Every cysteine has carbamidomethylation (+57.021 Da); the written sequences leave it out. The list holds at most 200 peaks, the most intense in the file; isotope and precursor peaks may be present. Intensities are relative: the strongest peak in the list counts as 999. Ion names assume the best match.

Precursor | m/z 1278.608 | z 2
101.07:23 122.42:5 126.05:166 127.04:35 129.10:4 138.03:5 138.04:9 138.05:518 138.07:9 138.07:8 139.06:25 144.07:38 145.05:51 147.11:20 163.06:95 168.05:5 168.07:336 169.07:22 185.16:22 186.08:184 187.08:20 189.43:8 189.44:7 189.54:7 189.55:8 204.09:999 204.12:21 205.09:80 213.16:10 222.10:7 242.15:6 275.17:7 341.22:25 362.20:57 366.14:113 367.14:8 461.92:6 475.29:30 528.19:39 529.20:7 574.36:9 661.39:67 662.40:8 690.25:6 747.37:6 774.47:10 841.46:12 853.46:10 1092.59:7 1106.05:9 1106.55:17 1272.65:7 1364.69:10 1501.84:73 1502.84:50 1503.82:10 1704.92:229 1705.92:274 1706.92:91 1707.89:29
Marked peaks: 147.11 (y1), 362.20 (y3), 475.29 (y4), 661.39 (y6), 341.22 (b3), 841.46 (b7), 129.10 (y1-18), 185.16 (a2), 138.05 (HexNAc fragment), 144.07 (HexNAc fragment), 168.07 (HexNAc-2H2O), 186.08 (HexNAc-H2O), 204.09 (HexNAc), 366.14 (HexHexNAc), 528.19 (Hex2HexNAc), 1501.84 (Y0), 1704.92 (Y1), 213.16 (VL internal), 242.15 (LQ internal), 101.07 (imm. Q), 139.06 (HexNAc fragment M+1), 169.07 (HexNAc-2H2O M+1), 187.08 (HexNAc-H2O M+1), 205.09 (HexNAc M+1), 367.14 (HexHexNAc M+1), 529.20 (Hex2HexNAc M+1), 1502.84 (Y0 M+1), 1705.92 (Y1 M+1), 1706.92 (Y1 M+2)
Best match: VLQCLN(+1054.37)ISVLSQK (fairly high, 90%)
Modifications: an N-glycan of composition HexNAc2Hex4 on N6; Molecular formula: C105H182N20O50S; Calculated mass: 2555.2034 Da; Species: Homo sapiens; Precursor neutral mass: 2555.201 Da; Order not fixed by the main ion series: V1-Q3, C4-I7, S8-V9, S11-Q12

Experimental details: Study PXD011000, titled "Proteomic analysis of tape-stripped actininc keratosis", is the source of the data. Sample source (organism): Homo sapiens. Experimental condition: material: tape-stripped skin stratum corneum; clinical group: normal skin. Digestion was done with trypsin. Instrument = Q Exactive; fragmentation = HCD.